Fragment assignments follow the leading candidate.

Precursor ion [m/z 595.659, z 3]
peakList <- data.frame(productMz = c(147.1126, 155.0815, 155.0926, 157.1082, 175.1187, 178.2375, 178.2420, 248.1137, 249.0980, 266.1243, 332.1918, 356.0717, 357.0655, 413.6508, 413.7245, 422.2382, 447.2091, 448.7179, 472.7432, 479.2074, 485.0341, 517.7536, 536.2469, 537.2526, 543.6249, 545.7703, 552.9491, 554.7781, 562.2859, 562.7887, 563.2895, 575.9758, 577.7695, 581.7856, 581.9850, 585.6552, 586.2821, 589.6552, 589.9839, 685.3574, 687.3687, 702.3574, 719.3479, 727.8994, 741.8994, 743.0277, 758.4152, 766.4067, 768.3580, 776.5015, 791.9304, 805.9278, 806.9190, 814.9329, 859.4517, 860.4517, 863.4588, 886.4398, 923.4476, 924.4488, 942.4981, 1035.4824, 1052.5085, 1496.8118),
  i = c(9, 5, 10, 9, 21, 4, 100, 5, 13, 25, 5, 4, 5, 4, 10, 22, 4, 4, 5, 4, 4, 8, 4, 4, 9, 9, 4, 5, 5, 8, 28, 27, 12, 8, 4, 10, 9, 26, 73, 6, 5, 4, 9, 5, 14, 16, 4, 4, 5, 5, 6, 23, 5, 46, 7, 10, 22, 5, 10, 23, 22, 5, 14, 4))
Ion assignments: prec-NH3³⁺ = 589.9839 | y15²⁺ = 814.9329 | prec-H2O³⁺ = 589.6552 | b15²⁺ = 805.9278 | y9 = 942.4981 | b7²⁺ = 422.2382 | y1 = 175.1187 | b14²⁺ = 741.8994 | b7-NH3²⁺ = 413.7245 | y1-H2O = 157.1082 | y15³⁺ = 543.6249 | b13²⁺ = 685.3574 | b6 = 687.3687 | y7 = 758.4152 | y14²⁺ = 766.4067
Call: RPAQPHRPSPASSLQR (almost certain)
Mods: none
Formula: C75H125N29O22
Theoretical neutral mass: 1783.9554 Da
Cleavages seen: 8 of 15
Observed mass: 1783.955 Da
Stretches of unproven order: A3-H6, P8-S9, P10-S13

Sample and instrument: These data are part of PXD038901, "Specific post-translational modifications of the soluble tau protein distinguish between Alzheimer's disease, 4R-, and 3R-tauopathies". The material is from Homo sapiens. Conditions of this sample: material: post mortem brain cortex. The peptides result from digestion with trypsin. Run on Orbitrap Fusion Lumos, fragmented with HCD.